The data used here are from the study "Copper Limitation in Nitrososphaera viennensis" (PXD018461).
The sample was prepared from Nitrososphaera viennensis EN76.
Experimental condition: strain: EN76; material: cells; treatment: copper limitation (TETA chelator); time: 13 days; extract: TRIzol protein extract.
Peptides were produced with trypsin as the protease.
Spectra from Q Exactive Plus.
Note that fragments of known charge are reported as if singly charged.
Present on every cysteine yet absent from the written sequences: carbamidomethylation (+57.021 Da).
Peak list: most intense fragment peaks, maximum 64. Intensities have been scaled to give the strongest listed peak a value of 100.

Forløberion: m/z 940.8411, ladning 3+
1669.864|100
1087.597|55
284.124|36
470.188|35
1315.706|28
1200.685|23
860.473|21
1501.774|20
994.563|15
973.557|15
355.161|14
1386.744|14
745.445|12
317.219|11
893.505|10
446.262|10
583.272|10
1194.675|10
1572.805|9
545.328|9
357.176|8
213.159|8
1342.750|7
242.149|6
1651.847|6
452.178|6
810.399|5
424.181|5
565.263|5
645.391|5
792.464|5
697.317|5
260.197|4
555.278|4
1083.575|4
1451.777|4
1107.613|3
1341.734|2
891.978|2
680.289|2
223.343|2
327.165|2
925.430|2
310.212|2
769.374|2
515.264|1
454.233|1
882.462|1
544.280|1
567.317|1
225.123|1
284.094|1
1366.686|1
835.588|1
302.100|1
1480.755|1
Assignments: {"225.123": "b2-NH3", "242.149": "b2", "260.197": "y2", "357.176": "b3", "545.328": "y10-H2O++", "645.391": "y6", "792.464": "y7", "860.473": "y16-H2O++", "893.505": "y8", "994.563": "y9", "1083.575": "b10", "1194.675": "y11", "1341.734": "y12", "1366.686": "b13"}
Leading candidate: LQDAGLIEKDPEGIFSLTTFGNTIIK
Confidence: 0.90
Molecular formula: C128H206N30O41
Share of listed intensity explained: 18%
Bond coverage: 11 of 25
Protein: Putative transcriptional regulator, ArsR family (NVIE_008490, A0A060HEH3)
Location: 63-88
Taxon: Nitrososphaera viennensis
Residues the ladder does not order: L1-Q2, A4-D10, P11-G13, S16-L17, G21-I24, I25-K26